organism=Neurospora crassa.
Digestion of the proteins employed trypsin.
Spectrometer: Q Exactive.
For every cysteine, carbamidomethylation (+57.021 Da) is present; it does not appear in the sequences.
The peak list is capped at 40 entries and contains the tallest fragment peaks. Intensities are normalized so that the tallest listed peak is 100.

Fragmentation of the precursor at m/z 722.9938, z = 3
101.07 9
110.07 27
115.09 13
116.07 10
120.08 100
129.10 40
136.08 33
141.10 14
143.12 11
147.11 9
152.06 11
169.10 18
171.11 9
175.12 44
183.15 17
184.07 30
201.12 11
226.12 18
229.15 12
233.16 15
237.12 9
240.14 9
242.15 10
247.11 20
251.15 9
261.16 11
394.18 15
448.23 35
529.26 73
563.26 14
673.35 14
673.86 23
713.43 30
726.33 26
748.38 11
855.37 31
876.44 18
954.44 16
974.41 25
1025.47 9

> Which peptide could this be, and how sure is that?
LRFS[Phospho]FDAGPAAVEYDAMAR - 99%

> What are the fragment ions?
120.08 [immonium F], 136.08 [immonium Y], 141.10 [internal PA-CO], 143.12 [internal AV-CO], 169.10 [internal PA], 171.11 [internal AV], 175.12 [y1], 226.12 [internal AGP], 240.14 [internal PAA], 242.15 [internal AAV], 448.23 [y4], 563.26 [y5], 726.33 [y6], 748.38 [b6-H3PO4], 855.37 [y7], 876.44 [b8-H3PO4], 954.44 [y8], 974.41 [b8], 1025.47 [y9]

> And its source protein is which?
non-specific serine/threonine protein kinase (stk-40, Q7SBQ8), residues 58 to 76.

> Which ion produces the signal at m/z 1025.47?
m/z 1025.47 is y9: the last 9 residues (AVEYDAMAR), charge 1+.